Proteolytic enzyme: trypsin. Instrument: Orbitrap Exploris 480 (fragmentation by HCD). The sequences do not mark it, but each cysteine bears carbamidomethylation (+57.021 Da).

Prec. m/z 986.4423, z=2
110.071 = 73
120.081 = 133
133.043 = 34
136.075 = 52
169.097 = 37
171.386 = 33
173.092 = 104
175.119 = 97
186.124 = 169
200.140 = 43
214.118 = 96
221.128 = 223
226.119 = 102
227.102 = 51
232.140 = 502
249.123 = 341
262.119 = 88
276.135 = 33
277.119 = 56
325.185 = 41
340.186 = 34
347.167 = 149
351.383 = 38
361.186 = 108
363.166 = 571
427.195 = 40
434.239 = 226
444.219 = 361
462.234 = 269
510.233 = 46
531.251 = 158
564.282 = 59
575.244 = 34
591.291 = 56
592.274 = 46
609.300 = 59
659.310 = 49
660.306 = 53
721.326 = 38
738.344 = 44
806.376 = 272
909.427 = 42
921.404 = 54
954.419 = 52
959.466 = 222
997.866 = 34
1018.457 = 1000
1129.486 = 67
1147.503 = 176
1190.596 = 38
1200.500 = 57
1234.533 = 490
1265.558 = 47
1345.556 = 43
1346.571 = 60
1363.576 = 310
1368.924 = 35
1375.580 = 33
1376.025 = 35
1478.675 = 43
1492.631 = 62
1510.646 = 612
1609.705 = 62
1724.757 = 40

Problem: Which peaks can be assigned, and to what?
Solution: 175.119 y1+; 232.140 y2+; 347.167 y3+; 444.219 y4+; 531.251 y5+; 659.310 y6+; 806.376 y7+; 921.404 y8+; 1018.457 y9+; 1147.503 y10+; 1234.533 y11+; 1363.576 y12+; 1510.646 y13+; 1609.705 y14+; 249.123 b2+; 363.166 b3+; 462.234 b4+; 609.300 b5+; 738.344 b6+; 954.419 b8+; 427.195 y4-NH3+; 1129.486 y10-H2O+; 1345.556 y12-H2O+; 1492.631 y13-H2O+; 591.291 b5-H2O+; 592.274 b5-NH3+; 221.128 a2+; 434.239 a4+; 186.124 int(NV-CO); 214.118 int(NV); 227.102 int(EP); 262.119 int(FN); 276.135 int(FQ); 277.119 int(FE); 361.186 int(FNV); 575.244 int(PDFQS); 120.081 imm F; 1346.571 y12-H2O+ M+1

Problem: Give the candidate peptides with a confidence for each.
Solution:
1) TFNVFESEPDFQSPN[+0.9840]GR, probability 99%

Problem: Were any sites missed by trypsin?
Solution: Zero missed sites.

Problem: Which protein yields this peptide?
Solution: Cupin type-1 domain-containing protein (HID58_056480, A0ABQ8APP6, Brassica napus), residues 283 to 299; number of other genes with the same peptide: 5.

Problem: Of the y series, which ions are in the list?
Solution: y1, y2, y3, y4, y5, y6, y7, y8, y9, y10, y11, y12, y13 and y14.